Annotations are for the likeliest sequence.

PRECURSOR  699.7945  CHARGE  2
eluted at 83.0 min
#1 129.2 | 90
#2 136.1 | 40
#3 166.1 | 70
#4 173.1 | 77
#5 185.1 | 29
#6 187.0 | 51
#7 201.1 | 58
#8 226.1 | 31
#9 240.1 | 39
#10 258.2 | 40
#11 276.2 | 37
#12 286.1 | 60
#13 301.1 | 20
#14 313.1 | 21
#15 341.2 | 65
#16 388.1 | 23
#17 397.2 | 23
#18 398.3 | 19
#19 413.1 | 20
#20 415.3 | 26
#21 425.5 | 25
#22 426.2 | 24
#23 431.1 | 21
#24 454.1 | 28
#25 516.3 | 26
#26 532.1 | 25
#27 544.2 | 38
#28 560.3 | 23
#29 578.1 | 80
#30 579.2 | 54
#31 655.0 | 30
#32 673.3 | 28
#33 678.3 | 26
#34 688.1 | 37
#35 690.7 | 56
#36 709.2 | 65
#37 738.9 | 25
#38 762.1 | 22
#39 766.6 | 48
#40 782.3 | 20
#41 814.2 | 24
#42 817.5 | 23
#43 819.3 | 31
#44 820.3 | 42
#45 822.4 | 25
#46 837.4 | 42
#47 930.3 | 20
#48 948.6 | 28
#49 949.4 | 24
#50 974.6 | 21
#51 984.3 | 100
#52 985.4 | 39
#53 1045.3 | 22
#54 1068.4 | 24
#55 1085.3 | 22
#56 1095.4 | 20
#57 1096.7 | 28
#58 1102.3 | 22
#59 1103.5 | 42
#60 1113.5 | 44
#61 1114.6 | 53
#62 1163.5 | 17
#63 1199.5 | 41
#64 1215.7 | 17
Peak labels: 166.1 y1 +F, 578.1 y5, 709.2 y6 +M, 837.4 y7 +Q, 984.3 y8 +F, 1113.5 y9 +E, 173.1 b2 +DG, 286.1 b3 +L, 415.3 b4 +E, 1045.3 b9, 1102.3 b10 +G, 560.3 y5-H2O, 1095.4 y9-H2O, 397.2 b4-H2O, 544.2 b5-H2O, 673.3 b6-NH3, 1085.3 b10-NH3, 258.2 a3, 690.7 p-H2O^2+, 985.4 y8 isotope
First choice: DGLEFQMHSGMF
Chance of being right: 99%
Mods: none | Elemental formula: C61H87N15O19S2 | Calculated mass: 1397.5744 Da | Share of listed intensity explained: 39% | Backbone bonds with an ion: 9 of 11 | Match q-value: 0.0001 | Protein: ADP-ribosylation factor-like protein 6-interacting protein 4 (arl6ip4, Q3KPW4) | Residues: 234-245 | Residues the ladder does not order: D1-G2, H8-S9

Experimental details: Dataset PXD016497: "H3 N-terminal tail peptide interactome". Taxon: Xenopus laevis. Sample details: material: egg extract; extract: biotinylated H3.3 N-terminal tail peptide pull-down, streptavidin beads. The enzyme used for digestion was trypsin. The measurements used Orbitrap Fusion as the mass spectrometer and HCD for fragmentation. Fragments were measured at unit resolution, so match them within 0.5 m/z.